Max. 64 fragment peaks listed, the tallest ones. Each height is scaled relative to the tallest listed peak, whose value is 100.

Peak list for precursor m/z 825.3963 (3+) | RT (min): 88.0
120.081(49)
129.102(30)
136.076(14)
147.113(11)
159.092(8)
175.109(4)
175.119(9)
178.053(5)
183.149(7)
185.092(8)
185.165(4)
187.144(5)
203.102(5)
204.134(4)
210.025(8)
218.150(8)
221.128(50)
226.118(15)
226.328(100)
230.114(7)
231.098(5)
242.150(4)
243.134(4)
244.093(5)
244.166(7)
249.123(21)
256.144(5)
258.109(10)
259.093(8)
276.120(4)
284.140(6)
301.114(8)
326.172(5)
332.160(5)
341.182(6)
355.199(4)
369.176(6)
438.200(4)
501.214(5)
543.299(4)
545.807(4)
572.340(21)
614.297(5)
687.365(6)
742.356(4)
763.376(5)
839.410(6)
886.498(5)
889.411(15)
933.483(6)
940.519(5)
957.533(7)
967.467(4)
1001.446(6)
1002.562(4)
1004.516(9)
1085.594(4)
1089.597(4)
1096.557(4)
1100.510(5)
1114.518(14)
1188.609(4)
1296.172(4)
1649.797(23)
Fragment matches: y2 +QE 276.12, y7 889.41, y9 +PQ 1114.52, b2 +DQ 244.09, b3 +G 301.11, b9 1001.45, b10 +V 1100.51, y2-H2O 258.11, y2-NH3 259.09, imm F 120.08
Putative peptide: DQGLTEEDIVFLPQPDKC(cam)IQE (probable)
Elemental formula: C107H168N26O39S | Cleavages seen: 7 of 20 | Protein: Prostaglandin-H2 D-isomerase (Ptgds, P22057) | Location: 169-189 | Order not fixed by the main ion series: D1-Q2, L4-I9, F11-L12, P13-Q14, P15-I19, Q20-E21

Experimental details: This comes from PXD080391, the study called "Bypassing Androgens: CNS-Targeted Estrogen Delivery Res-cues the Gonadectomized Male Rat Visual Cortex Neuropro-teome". Sample source (organism): Rattus norvegicus. The sample was digested using trypsin. Instrument | Orbitrap Exploris 480.